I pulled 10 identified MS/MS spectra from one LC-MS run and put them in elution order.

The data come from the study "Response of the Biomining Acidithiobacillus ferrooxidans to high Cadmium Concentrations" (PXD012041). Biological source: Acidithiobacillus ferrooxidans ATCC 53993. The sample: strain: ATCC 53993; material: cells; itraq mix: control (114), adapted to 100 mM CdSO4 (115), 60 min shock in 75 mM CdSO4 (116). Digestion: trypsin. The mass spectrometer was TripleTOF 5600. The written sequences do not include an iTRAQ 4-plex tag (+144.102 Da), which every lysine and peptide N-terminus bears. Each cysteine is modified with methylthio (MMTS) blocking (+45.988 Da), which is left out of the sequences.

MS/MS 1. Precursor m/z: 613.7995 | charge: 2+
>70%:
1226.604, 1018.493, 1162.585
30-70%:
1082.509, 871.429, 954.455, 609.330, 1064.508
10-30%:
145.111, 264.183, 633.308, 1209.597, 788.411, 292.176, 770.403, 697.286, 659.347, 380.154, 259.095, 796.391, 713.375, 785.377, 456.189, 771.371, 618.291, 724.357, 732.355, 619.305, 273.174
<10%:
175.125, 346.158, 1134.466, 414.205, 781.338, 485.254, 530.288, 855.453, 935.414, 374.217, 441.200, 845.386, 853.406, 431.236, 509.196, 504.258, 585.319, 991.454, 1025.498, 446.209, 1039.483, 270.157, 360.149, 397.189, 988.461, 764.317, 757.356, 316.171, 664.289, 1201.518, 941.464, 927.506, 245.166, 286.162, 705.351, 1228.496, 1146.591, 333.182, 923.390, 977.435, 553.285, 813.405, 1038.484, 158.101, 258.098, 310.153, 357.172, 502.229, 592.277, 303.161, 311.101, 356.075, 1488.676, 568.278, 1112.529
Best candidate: QTEDYITGR (confidence 90%)
Chemical formula: C49[13C]3H83N14[15N]O19; Measured neutral mass: 1225.584 Da
Matched peaks:
y3+	333.182
b2+	374.217
b3-H2O+	485.254
y5+	609.330
b4+	618.291
y6+	724.357
b5-NH3+	764.317
b5+	781.338
y7+	853.406
y8+	954.455
p+	1226.604

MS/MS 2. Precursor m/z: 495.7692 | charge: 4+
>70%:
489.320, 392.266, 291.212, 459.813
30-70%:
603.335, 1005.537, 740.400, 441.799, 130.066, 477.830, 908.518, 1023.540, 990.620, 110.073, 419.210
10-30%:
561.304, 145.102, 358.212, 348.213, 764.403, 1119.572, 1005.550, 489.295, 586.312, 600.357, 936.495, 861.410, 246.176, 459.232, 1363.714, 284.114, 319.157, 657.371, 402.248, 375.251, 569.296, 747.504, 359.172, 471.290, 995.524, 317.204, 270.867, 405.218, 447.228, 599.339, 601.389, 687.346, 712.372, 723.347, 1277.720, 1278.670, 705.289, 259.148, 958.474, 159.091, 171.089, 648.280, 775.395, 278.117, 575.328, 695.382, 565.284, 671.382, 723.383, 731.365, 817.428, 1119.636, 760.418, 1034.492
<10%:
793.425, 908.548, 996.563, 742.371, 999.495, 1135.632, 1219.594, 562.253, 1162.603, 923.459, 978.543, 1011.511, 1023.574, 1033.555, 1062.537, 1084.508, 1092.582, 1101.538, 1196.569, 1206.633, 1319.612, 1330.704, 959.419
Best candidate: TSGGRHPVSPWGQPTK (confidence 99%)
Chemical formula: C82[13C]6H138N26[15N]2O24; Measured neutral mass: 1979.048 Da
Matched peaks:
imm H	110.073
imm W	159.091
y1+	291.212
y2+	392.266
b4+	447.228
y3+	489.320
b5-NH3+	586.312
y4-NH3+	600.357
b5+	603.335
y5-NH3+	657.371
b6+	740.400
a8+	908.518
b8+	936.495
b9-H2O+	1005.537
b9+	1023.540
b12+	1363.714

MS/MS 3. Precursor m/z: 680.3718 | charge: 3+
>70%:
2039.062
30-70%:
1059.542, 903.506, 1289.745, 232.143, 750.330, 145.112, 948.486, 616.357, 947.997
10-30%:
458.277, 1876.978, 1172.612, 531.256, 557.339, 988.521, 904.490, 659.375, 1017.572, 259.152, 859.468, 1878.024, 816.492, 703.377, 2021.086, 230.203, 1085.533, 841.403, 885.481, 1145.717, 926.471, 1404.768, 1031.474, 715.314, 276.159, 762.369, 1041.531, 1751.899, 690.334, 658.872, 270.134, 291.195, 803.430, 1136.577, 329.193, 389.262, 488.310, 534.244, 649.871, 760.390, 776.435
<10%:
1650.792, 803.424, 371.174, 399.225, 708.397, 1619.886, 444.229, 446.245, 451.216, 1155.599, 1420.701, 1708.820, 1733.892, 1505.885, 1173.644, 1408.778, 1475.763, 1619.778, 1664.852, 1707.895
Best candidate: STSNTDKNSSIQVITR (confidence 99%)
Chemical formula: C78[13C]6H147N25[15N]2O31; Measured neutral mass: 2038.094 Da
Matched peaks:
b1+	232.143
y4+	488.310
b6+	750.330
y7+	816.492
y15++	904.490
y9+	1017.572
b8+	1136.577
y10+	1289.745
y11+	1404.768
y13+	1619.886

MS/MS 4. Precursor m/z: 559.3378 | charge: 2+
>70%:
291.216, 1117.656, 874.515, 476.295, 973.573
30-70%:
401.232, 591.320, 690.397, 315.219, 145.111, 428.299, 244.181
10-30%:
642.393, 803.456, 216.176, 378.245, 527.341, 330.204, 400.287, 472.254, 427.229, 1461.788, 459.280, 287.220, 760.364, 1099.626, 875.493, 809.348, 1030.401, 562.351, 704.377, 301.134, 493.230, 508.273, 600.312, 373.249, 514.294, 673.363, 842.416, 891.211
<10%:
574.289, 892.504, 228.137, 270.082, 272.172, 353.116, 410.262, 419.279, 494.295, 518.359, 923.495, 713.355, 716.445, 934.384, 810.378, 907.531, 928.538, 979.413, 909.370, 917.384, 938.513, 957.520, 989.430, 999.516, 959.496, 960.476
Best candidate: VALVDGQK (confidence 99%)
Chemical formula: C44[13C]6H88N12[15N]2O14; Measured neutral mass: 1116.661 Da
Matched peaks:
tag ion	145.111
b1+	244.181
a2+	287.220
y1+	291.216
b2+	315.219
y2+	419.279
b3+	428.299
y3+	476.295
y4-NH3+	574.289
y4+	591.320
b5+	642.393
y5-NH3+	673.363
y5+	690.397
y7+	874.515

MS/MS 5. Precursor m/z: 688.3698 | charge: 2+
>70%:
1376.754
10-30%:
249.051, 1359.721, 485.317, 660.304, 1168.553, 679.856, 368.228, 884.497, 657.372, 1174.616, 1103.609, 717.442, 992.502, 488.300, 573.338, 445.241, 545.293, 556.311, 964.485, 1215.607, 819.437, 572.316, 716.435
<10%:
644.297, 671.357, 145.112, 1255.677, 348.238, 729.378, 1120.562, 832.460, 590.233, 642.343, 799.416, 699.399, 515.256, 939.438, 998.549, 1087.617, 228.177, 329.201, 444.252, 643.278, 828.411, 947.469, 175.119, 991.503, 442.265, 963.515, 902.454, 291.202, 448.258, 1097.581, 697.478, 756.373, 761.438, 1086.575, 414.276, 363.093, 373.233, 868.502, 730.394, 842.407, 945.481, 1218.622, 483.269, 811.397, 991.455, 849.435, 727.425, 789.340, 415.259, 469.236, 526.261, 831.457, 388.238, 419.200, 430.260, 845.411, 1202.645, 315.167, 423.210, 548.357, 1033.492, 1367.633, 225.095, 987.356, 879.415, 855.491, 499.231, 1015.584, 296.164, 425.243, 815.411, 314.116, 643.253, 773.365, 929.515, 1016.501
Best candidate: ERDDIAFPIR (confidence 90%)
Chemical formula: C58[13C]3H98N17[15N]O18; Measured neutral mass: 1374.725 Da
Matched peaks:
y1+	175.119
y3-NH3+	368.228
b2+	430.260
b4-NH3+	643.278
b4+	660.304
p-NH3++	679.856
y6+	716.435
b5-NH3+	756.373
y7+	831.457
b7+	991.503

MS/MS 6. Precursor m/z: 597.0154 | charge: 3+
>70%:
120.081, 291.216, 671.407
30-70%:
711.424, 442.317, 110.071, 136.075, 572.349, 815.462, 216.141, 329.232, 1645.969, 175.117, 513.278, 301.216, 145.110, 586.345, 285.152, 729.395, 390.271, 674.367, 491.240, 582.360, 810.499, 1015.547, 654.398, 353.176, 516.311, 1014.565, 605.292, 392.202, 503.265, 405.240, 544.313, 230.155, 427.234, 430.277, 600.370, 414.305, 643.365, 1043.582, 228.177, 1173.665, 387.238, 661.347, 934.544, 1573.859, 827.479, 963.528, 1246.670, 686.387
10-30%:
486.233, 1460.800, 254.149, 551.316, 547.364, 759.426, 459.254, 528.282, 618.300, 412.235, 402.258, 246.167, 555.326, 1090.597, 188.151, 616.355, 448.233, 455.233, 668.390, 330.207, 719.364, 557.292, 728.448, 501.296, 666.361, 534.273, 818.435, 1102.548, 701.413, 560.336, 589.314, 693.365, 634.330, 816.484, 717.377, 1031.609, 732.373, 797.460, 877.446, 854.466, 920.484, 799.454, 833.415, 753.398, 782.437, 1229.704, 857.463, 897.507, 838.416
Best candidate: ALLTGASGFVGGAVLRR (confidence 90%)
Chemical formula: C77[13C]3H137N24[15N]O21; Measured neutral mass: 1788.024 Da
Matched peaks:
imm F	120.081
tag ion	145.110
y1+	175.117
a1+	188.151
internal VGGA	285.152
b2+	329.232
b3+	442.317
y10++	516.311
y11-NH3++	551.316
b5-H2O+	582.360
y12-H2O++	586.345
b5+	600.370
y6-NH3+	654.398
b6+	671.407
y14++	674.367
y7-NH3+	711.424
y7+	728.448
b8-H2O+	797.460
b16-NH3++	799.454
y8-NH3+	810.499
b8+	815.462
y10-NH3+	1014.565
y10+	1031.609
b10-H2O+	1043.582
b13+	1246.670
y15+	1460.800

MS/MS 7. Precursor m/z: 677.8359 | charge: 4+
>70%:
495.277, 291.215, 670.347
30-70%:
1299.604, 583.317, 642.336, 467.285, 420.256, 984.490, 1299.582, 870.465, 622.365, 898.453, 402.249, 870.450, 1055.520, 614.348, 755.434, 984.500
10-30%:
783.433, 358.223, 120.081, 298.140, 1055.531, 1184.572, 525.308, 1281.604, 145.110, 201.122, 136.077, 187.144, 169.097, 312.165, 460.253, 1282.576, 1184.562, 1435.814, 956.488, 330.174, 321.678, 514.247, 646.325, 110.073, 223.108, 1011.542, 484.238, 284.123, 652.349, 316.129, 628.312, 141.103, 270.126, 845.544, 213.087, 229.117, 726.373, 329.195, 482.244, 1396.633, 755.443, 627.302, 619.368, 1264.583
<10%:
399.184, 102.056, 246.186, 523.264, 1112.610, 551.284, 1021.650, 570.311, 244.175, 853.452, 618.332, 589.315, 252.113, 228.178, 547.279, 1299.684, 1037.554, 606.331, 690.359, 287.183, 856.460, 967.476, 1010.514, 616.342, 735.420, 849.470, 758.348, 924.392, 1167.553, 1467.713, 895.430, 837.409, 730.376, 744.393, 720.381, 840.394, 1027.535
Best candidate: VNHFLDNAEDPAETLDLSYEK (confidence 99%)
Chemical formula: C114[13C]6H182N28[15N]2O41; Measured neutral mass: 2707.314 Da
Matched peaks:
imm H	110.073
imm F	120.081
imm Y	136.077
internal PA-CO	141.103
tag ion	145.110
internal PA	169.097
internal LS	201.122
internal DP	213.087
internal LD	229.117
b1+	244.175
internal DPA	284.123
y1+	291.215
internal PAE	298.140
b4++	321.678
b2+	358.223
internal PAET	399.184
y2-H2O+	402.249
y2+	420.256
a3+	467.285
b7-NH3++	484.238
b3+	495.277
y3+	583.317
a4+	614.348
b4+	642.336
y4-H2O+	652.349
y4+	670.347
b5+	755.434
y5+	783.433
b14-H2O++	840.394
b6+	870.465
y6+	898.453
b7-NH3+	967.476
b7+	984.500
y7+	1011.542
a8+	1027.535
b8+	1055.531
y8+	1112.610
b9-NH3+	1167.553
b9+	1184.572
b10-H2O+	1281.604
b10-NH3+	1282.576
b10+	1299.604
b12+	1467.713

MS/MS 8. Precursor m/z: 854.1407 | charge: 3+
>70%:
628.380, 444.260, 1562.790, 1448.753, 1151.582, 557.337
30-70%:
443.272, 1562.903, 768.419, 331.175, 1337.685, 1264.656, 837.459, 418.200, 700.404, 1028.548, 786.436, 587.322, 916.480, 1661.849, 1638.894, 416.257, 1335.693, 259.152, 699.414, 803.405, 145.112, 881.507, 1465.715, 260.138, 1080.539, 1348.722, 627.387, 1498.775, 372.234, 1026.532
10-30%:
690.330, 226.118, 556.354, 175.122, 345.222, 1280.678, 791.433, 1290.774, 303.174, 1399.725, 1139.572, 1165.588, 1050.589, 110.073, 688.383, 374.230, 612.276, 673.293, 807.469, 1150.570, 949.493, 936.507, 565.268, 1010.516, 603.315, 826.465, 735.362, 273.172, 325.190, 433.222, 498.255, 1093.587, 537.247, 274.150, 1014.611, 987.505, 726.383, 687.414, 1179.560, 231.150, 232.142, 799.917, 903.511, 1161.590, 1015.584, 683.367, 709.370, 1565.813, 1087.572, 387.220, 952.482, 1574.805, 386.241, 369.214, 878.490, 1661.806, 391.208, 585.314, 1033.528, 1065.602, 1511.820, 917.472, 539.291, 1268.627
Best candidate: DAILAASLPVQGTENVHLGNALGR (confidence 99%)
Chemical formula: C108[13C]3H186N33[15N]O35; Measured neutral mass: 2559.400 Da
Matched peaks:
imm H	110.073
y1+	175.122
y2+	232.142
b1+	260.138
a2+	303.174
b2+	331.175
y3+	345.222
internal ASLP	369.214
y4+	416.257
b3+	444.260
b4+	557.337
y6+	587.322
b5+	628.380
b6+	699.414
y7+	700.404
b7+	786.436
y8+	837.459
b8-H2O+	881.507
y10+	1050.589
y11-H2O+	1161.590
y12+	1280.678
y13+	1337.685
y16+	1661.849

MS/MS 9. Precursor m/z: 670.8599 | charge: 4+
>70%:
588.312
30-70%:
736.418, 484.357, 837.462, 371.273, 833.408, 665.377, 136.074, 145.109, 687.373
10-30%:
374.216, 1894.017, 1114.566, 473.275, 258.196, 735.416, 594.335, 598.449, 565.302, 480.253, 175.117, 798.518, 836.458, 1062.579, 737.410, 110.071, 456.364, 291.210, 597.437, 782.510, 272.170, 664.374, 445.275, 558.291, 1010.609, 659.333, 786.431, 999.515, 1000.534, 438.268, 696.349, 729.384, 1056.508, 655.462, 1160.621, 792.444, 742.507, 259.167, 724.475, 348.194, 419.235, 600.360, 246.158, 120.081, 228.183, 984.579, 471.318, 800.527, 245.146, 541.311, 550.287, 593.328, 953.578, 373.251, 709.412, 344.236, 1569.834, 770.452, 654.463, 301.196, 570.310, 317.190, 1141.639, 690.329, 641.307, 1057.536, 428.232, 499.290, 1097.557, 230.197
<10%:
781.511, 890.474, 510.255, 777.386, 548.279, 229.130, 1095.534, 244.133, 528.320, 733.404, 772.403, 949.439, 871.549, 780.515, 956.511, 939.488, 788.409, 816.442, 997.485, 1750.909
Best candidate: TAGVDVVPEVHKVLDHMAAFTR (confidence 99%)
Chemical formula: C114[13C]6H194N32[15N]2O33S; Measured neutral mass: 2679.410 Da
Matched peaks:
imm H	110.071
imm F	120.081
tag ion	145.109
y1+	175.117
b1+	246.158
b2+	317.190
b3+	374.216
b4+	473.275
y5-NH3+	548.279
y5+	565.302
b5-H2O+	570.310
b5+	588.312
b6+	687.373
y6+	696.349
b7+	786.431
y7+	833.408
y14-H2O++	890.474
y15-NH3++	939.488
y12+	1569.834

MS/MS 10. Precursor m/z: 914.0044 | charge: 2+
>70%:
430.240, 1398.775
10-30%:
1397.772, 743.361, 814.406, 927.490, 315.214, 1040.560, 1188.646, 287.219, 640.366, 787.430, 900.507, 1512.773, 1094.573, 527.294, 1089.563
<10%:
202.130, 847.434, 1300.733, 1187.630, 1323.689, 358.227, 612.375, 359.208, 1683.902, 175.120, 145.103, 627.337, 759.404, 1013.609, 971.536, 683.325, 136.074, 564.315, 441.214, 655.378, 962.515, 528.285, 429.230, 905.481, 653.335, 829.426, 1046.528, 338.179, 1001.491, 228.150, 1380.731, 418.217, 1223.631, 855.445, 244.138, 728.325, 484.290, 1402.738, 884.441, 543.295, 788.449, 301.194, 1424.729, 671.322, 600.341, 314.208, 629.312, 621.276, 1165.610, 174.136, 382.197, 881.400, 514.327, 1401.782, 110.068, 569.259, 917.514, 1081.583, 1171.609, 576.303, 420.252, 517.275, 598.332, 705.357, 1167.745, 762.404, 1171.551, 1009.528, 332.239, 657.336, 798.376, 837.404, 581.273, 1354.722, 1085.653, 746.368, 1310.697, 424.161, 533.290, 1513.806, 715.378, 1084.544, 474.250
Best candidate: GIDPIFLLAPTSGPER (confidence 99%)
Chemical formula: C81[13C]3H135N20[15N]O24; Measured neutral mass: 1825.994 Da
Matched peaks:
a1+	174.136
y1+	175.120
b1+	202.130
a2+	287.219
b2+	315.214
b3+	430.240
y4-NH3+	441.214
b4+	527.294
internal PTSGPE	569.259
b5+	640.366
y7+	743.361
y8+	814.406
p-NH3++	905.481
y9+	927.490
b8+	1013.609
y10+	1040.560
y11+	1187.630
y12+	1300.733
y13-NH3+	1380.731
y13+	1397.772